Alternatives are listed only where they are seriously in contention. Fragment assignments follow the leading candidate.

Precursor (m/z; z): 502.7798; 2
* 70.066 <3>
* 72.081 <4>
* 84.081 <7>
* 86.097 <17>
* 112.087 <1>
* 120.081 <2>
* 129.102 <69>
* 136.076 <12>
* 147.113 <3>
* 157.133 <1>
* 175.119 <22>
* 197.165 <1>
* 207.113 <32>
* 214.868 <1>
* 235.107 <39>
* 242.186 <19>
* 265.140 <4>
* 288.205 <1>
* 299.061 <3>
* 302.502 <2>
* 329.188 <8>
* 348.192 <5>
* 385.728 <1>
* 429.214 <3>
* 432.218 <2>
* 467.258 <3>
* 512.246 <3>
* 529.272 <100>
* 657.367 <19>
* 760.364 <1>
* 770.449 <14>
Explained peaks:
- y1 +R, 175.12
- y4 +AAD, 432.22
- y5 +P, 529.27
- y5 2+, 265.14
- y6 +K, 657.37
- y6 2+, 329.19
- y7 +L, 770.45
- y7 2+, 385.73
- y8 2+ +Y, 467.26
- b2 +AY, 235.11
- b3 +L, 348.19
- y5-NH3, 512.25
- a2, 207.11
- internal-LK, 242.19
- immonium P, 70.07
- immonium K-NH3, 84.08
- immonium L/I, 86.10
- immonium R-NH3, 112.09
- immonium Y, 136.08
Likeliest peptide: AYLKPAADR
Estimated confidence: secure, 99%
Other candidates: none close
PTMs: none
Formula: C45H73N13O13
Calculated mass: 1003.5451 Da
Precursor error: -0.0 ppm
Bond coverage: 6 of 8
Protein: Glucose-methanol-choline oxidoreductase N-terminal domain-containing protein (A0A7M7IUA2)
Protein's organism: Nasonia vitripennis
Residues whose order the peaks leave open: A6-D8

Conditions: The specimen is from Nasonia vitripennis. Enzymatic digestion was performed using trypsin. Instrument for these spectra: Q Exactive HF.